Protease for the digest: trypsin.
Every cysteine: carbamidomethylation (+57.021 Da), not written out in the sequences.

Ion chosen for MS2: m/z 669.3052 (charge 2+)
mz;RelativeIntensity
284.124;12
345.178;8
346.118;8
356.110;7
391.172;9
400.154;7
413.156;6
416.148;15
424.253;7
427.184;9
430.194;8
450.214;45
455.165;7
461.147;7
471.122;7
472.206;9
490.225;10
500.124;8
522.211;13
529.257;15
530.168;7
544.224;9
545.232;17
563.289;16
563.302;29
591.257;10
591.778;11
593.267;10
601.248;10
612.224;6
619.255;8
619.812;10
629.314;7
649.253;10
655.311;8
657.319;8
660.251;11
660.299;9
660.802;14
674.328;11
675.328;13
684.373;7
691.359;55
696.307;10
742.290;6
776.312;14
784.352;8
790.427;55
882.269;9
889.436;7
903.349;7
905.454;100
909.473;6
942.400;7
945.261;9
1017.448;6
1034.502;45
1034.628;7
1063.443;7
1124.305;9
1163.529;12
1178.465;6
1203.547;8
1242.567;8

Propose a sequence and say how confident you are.
SSEEDVQLSESK
Confidence: very high

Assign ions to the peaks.
* 345.178 = y3-H2O
* 450.214 = y4
* 461.147 = int SEED
* 530.168 = b5-H2O
* 563.302 = y5
* 660.299 = prec-H2O²⁺
* 660.802 = prec-H2O²⁺ M+1
* 674.328 = y6-NH3
* 691.359 = y6
* 790.427 = y7
* 905.454 = y8
* 1034.502 = y9
* 1163.529 = y10

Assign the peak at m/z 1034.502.
The signal at m/z 1034.502 corresponds to y9, namely the last 9 residues (EDVQLSESK), charge 1+.

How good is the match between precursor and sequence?
Theoretical m/z = 669.3070, thus error = -2.7 ppm.